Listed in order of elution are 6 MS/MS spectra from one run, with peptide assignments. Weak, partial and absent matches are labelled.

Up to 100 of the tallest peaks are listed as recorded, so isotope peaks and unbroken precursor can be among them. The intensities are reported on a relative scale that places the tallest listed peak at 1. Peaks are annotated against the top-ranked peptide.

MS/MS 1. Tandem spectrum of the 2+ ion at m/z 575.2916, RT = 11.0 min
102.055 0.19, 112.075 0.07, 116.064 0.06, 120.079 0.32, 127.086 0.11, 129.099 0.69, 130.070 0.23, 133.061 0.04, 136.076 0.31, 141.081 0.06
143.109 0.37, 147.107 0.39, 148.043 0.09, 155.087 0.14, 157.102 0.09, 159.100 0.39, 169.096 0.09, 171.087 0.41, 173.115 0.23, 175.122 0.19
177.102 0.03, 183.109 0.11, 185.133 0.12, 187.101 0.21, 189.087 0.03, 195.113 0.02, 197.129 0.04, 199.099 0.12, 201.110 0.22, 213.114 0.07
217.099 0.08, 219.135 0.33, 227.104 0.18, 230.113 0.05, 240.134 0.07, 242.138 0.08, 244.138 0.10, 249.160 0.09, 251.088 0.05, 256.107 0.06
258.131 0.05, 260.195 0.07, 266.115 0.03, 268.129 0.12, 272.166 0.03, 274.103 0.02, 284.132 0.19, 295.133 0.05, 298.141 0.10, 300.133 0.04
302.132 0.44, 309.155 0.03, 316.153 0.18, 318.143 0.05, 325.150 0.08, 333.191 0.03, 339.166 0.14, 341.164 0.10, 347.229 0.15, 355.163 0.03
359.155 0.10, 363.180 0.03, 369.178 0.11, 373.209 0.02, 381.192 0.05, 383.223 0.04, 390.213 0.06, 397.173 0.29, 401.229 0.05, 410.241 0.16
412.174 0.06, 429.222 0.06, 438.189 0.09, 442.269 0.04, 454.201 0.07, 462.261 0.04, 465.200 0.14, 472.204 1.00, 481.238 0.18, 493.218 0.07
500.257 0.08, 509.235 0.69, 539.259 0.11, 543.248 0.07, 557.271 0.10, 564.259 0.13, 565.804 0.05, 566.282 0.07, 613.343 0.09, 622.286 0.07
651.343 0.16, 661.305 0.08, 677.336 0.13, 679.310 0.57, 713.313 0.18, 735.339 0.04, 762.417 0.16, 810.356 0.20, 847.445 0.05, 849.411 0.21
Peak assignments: 175.12 [y1], 493.22 [y4], 564.26 [y5], 677.34 [y6], 847.45 [y8], 302.13 [b3], 359.16 [b4], 429.22 [y4-64], 500.26 [y5-64], 613.34 [y6-64], 102.06 [a1], 566.28 [precursor-17^2]
Match: EATGLLAGM[+15.9949]NR with an M+1 precursor (very weak, 35%); alternatively none of these (moderate, 65%)
Observed mass: 1148.569 Da (M+1 peak)

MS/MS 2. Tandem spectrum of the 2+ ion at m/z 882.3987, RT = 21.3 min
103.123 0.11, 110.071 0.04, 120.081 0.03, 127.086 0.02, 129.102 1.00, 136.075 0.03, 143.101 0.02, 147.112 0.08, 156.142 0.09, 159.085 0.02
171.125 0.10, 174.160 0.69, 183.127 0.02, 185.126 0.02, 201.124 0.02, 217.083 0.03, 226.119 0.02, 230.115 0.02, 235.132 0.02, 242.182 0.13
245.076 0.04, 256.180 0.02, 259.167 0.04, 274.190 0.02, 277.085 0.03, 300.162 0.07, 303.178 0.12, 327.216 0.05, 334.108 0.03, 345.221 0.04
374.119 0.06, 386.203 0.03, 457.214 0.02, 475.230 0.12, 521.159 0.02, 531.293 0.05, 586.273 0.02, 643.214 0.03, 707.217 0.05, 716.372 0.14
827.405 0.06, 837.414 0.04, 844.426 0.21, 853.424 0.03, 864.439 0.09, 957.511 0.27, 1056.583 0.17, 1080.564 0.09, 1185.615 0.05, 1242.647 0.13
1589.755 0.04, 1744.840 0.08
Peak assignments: 303.18 [y2], 475.23 [y4], 716.37 [y6], 844.43 [y7], 957.51 [y8], 1056.58 [y9], 1185.62 [y10], 1242.65 [y11], 245.08 [b2], 374.12 [b3], 521.16 [b4], 707.22 [b6], 457.21 [y4-18], 827.41 [y7-17], 217.08 [a2], 334.11 [internal-EM[+15.9949]G]
Match: DEEM[+15.9949]GEVIQLQGDQR with an M+1 precursor (very strong, 99%)
PTMs: oxidation on M4 | Bonds covered: 10 of 14 | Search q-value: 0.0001 | Observed mass: 1762.783 Da (M+1 peak) | Order taken from the database: D1-E2, L10-Q11, G12-D13, Q14-R15

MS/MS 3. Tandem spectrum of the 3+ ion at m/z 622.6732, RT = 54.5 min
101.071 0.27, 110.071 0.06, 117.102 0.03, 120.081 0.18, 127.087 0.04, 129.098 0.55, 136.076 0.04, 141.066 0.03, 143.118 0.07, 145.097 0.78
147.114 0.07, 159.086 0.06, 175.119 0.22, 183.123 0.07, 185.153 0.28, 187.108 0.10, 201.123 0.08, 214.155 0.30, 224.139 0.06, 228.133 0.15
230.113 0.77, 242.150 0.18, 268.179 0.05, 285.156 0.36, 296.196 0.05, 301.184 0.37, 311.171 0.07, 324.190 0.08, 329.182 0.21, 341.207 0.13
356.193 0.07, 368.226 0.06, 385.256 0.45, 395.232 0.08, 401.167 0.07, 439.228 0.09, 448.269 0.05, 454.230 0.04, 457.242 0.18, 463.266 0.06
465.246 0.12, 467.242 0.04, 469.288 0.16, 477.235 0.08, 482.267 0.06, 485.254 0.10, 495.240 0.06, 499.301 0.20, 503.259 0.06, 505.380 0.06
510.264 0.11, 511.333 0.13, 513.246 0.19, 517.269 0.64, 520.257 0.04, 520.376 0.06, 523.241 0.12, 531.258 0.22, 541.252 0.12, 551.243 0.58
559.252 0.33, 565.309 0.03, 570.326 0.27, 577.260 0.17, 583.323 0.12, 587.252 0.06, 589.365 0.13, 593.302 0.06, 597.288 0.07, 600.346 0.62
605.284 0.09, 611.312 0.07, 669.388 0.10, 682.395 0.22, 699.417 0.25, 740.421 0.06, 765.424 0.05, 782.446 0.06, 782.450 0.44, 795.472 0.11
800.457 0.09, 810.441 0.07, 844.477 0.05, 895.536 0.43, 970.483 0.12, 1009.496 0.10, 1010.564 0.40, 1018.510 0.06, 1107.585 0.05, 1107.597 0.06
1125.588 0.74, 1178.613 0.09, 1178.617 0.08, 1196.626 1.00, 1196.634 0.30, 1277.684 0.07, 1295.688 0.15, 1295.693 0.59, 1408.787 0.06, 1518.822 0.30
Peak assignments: no ion series assigned
Match: no confident match
Observed mass: 1864.998 Da

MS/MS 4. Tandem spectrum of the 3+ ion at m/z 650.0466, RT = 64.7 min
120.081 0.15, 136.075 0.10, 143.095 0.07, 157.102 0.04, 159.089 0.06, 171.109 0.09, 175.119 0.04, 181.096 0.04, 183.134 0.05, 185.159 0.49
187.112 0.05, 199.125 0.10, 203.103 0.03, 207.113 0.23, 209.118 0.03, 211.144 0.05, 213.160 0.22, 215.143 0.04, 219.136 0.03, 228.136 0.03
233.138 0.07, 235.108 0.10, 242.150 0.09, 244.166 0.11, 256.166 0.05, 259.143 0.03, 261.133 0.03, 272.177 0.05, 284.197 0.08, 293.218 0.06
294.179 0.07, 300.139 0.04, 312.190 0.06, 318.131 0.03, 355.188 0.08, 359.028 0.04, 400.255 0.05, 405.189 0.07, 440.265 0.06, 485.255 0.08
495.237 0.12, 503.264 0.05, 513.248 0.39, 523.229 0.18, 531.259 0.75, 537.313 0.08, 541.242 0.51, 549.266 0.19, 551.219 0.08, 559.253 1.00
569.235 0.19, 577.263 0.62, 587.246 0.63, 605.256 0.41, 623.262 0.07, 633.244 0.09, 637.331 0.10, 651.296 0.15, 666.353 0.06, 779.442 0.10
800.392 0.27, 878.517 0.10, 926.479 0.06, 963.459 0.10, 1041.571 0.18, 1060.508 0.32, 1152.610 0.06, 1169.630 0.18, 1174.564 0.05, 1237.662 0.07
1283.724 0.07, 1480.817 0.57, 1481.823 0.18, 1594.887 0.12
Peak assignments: 244.17 [y2], 400.26 [y3], 537.31 [y4], 666.35 [y5], 779.44 [y6], 878.52 [y7], 1041.57 [y8], 1169.63 [y9], 1480.82 [y12], 213.16 [b2], 284.20 [b3], 1152.61 [y9-17], 136.08 [imm Y], 1481.82 [y12 M+1]
Match: IVAALPTIQYVLEHK[+27.9949]PK (strong, 90%)
PTMs: formylation on K15 | Precursor error: -0.7 ppm | Bonds covered: 11 of 16 | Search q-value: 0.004 | Observed mass: 1947.118 Da | Order taken from the database: I1-V2, A4-L5, P6-I8, P16-K17

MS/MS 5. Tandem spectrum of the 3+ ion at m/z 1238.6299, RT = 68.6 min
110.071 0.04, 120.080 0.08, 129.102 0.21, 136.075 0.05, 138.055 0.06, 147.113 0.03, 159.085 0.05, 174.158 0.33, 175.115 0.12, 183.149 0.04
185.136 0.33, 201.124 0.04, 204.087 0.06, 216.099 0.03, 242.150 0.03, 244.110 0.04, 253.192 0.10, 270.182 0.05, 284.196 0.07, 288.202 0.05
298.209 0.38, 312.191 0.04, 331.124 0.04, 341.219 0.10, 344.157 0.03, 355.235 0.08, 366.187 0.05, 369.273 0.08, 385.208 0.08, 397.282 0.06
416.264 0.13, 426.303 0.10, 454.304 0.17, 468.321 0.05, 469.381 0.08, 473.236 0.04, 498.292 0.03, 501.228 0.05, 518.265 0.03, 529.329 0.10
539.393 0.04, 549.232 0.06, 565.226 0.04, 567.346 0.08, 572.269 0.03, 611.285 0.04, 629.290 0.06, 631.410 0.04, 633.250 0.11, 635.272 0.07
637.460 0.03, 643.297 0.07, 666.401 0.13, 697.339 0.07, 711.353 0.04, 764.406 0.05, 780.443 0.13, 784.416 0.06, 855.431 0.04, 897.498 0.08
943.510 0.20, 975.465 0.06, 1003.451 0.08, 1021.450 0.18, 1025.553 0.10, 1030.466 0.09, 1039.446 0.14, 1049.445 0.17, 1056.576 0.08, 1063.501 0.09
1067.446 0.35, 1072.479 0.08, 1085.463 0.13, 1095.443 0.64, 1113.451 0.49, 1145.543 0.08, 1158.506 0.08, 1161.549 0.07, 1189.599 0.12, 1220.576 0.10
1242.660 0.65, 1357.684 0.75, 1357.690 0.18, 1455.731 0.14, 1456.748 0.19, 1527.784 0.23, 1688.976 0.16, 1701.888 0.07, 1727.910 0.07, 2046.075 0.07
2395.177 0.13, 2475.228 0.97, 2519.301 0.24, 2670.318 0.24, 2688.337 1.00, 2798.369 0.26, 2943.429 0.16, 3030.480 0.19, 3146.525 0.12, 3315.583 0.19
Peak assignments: 175.12 [y1], 288.20 [y2], 416.26 [y3], 666.40 [y5], 780.44 [y6], 943.51 [y7], 1056.58 [y8], 1242.66 [y10], 1357.68 [y11], 1456.75 [y12], 1527.78 [y13], 764.41 [y13^2], 1727.91 [y15], 2046.08 [y18], 1145.54 [y20^2], 2688.34 [y24], 3146.53 [y29], 298.21 [b3], 397.28 [b4], 454.30 [b5], 897.50 [b10], 1025.55 [b11], 2670.32 [y24-18], 2798.37 [y25-18], 3030.48 [b30-17], 216.10 [internal-SGA], 270.18 [internal-IVG], 284.20 [internal-AIV], 312.19 [internal-PIT], 331.12 [internal-DSGA], 341.22 [internal-AIVG], 344.16 [internal-SGAQ], 355.24 [internal-IQL], 385.21 [internal-VGLD], 643.30 [internal-PITSED], 110.07 [imm H], 120.08 [imm F], 136.08 [imm Y]
Match: LAIVGLDSGAQPITSEDGNFSLAVN[+0.9840]GEIYNHIQLR with an M+1 precursor (strong, 90%)
PTMs: deamidation on N25 | Bonds covered: 20 of 34 | Observed mass: 3712.868 Da (M+1 peak) | Order taken from the database: L1-I3, D7-A10, P12-S15, E16-D17, G18-F20, S21-L22, G26-E27, H31-I32

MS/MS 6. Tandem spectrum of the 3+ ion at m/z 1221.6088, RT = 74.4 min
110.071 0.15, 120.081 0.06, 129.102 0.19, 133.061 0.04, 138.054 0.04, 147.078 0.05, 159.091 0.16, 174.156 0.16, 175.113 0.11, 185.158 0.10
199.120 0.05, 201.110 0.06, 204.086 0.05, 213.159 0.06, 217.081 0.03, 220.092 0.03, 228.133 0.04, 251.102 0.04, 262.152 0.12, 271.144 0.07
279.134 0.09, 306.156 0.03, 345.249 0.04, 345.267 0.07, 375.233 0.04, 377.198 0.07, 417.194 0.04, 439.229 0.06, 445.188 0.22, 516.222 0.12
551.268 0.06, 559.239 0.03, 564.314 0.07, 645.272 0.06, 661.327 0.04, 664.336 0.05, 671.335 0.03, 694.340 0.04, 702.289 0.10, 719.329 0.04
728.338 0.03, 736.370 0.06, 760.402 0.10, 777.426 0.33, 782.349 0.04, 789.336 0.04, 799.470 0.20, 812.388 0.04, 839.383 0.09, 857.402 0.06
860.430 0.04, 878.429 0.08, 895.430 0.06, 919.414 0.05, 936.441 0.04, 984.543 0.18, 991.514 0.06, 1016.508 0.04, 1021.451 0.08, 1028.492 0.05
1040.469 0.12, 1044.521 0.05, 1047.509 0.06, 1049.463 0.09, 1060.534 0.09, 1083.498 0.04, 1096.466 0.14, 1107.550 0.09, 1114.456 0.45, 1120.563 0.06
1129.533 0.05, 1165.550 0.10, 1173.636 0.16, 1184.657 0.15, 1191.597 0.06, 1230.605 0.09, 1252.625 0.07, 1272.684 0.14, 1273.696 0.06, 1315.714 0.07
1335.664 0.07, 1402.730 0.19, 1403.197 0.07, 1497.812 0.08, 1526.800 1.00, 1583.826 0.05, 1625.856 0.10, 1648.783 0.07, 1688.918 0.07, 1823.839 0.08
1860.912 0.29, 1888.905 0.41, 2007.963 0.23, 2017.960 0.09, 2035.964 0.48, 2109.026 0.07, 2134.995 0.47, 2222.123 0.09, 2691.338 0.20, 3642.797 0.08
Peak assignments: 375.23 [y3], 799.47 [y7], 984.54 [y9], 1184.66 [y11], 1315.71 [y12], 1526.80 [y14], 1625.86 [y15], 2691.34 [y24], 1402.73 [y25^2], 213.16 [b2], 671.34 [b7], 857.40 [b8], 1107.55 [b10], 1335.66 [b12], 1888.91 [b17], 2035.96 [b18], 936.44 [b17-17^2], 2017.96 [b18-18], 1860.91 [a17], 2007.96 [a18], 110.07 [imm H], 120.08 [imm F], 159.09 [imm W]
Match: VINSGAEWLHIDIMDGHFVPNMSLGQPVVESLR with an M+2 precursor (strong, 90%)
PTMs: none | Bonds covered: 14 of 32 | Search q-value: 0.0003 | Observed mass: 3661.805 Da (M+2 peak) | Order taken from the database: V1-I2, N3-E7, I11-D12, I13-H17, P20-N21, S23-L24, G25-Q26, P27-E30, S31-R33

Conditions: The peptides come from proteins digested with trypsin.